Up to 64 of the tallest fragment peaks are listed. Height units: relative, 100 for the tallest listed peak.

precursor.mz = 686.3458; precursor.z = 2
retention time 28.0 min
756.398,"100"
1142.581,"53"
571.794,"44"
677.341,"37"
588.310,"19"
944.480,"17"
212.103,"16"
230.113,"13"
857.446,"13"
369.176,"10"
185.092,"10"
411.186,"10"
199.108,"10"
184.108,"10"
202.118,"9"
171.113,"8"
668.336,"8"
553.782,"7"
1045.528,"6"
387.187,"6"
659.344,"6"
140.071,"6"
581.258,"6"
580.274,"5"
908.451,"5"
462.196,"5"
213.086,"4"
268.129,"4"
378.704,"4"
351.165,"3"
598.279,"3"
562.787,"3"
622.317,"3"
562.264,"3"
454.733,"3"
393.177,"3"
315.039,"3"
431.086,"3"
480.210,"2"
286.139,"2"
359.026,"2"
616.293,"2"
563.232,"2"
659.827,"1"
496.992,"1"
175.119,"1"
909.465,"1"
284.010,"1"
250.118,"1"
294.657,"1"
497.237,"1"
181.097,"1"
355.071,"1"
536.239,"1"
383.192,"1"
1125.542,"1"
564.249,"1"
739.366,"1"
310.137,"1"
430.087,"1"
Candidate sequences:
1. QTPTSTPAPGSATR | 0.99
PTMs: none | Elemental formula: C56H94N18O22 | Mass error: -1.4 ppm | Protein's organism: Homo sapiens | Neutral mass: 1370.677 Da | Stretches of unproven order: P9-T13
Ions assigned: 171.113 -> int TP-CO | 175.119 -> y1 | 181.097 -> int TP-H2O | 199.108 -> int TP | 202.118 -> a2 | 212.103 -> b2-H2O | 213.086 -> b2-NH3 | 230.113 -> b2 | 268.129 -> int PTS-H2O | 286.139 -> int PTS | 310.137 -> b3-NH3 | 378.704 -> y8++ | 387.187 -> int TPTS | 411.186 -> b4-NH3 | 497.237 -> b5-H2O | 562.787 -> y12-H2O++ | 571.794 -> y12++ | 588.310 -> y6 | 598.279 -> b6-H2O | 616.293 -> b6 | 622.317 -> y13++ | 659.344 -> y7 | 677.341 -> prec-H2O++ | 739.366 -> y8-NH3 | 756.398 -> y8 | 857.446 -> y9 | 944.480 -> y10 | 1045.528 -> y11 | 1142.581 -> y12

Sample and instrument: The sample derives from Homo sapiens. The technique used to fragment the peptides was HCD.